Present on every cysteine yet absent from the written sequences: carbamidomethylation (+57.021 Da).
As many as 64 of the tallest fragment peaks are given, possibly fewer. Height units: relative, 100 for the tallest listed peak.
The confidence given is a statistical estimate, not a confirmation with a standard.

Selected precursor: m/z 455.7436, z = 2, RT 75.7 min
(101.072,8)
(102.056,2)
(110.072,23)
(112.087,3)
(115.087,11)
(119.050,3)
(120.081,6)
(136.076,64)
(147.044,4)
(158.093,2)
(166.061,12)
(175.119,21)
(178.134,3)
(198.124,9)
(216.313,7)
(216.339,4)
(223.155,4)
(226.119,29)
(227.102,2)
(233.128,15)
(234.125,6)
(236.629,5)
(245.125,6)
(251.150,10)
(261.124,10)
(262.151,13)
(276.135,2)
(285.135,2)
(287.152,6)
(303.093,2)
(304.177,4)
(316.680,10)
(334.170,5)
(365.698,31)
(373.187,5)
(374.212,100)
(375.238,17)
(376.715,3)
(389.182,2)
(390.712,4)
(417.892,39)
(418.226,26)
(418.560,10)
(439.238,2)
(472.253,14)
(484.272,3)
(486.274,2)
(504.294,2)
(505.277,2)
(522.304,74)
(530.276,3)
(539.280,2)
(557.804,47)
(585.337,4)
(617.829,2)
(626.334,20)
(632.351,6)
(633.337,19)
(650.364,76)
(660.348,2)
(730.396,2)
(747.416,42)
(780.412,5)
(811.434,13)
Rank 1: YPQFISR, 99%
PTMs: none | Calculated monoisotopic mass: 909.4709 Da | Intensity explained: 65% | Protein's organism: Homo sapiens | Neutral mass: 909.473 Da
Fragment assignments: 101.072 [Q immonium], 112.087 [R-NH3 immonium], 120.081 [F immonium], 136.076 [Y immonium], 158.093 [y(1)-NH3], 175.119 [y(1)], 198.124 [int. PQ-CO], 226.119 [int. PQ], 233.128 [a(2)], 245.125 [y(2)-NH3], 261.124 [b(2)], 262.151 [y(2)], 276.135 [int. QF], 316.680 [y(5)-H2O^2+], 365.698 [y(6)-NH3^2+], 373.187 [int. PQF], 374.212 [y(6)^2+], 375.238 [y(3)], 389.182 [b(3)], 486.274 [int. PQFI], 504.294 [y(4)-H2O], 505.277 [y(4)-NH3], 522.304 [y(4)], 632.351 [y(5)-H2O], 633.337 [y(5)-NH3], 650.364 [y(5)], 730.396 [y(6)-NH3], 747.416 [y(6)]
Probable co-eluting peptide: IHFRPELPAER [z=3] - 251.150 [b(2)], 472.253 [y(4)], 585.337 [y(5)], 780.412 [b(6)], 811.434 [y(7)]

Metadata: Sample source (organism): Homo sapiens. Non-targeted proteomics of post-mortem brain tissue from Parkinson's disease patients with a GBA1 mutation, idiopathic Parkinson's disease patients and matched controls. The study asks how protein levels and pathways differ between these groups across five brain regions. Sample details: material: brain tissue; clinical group: idiopathic Parkinson's disease. The protein sample was treated with trypsin for digestion. Acquired on Q Exactive HF with HCD.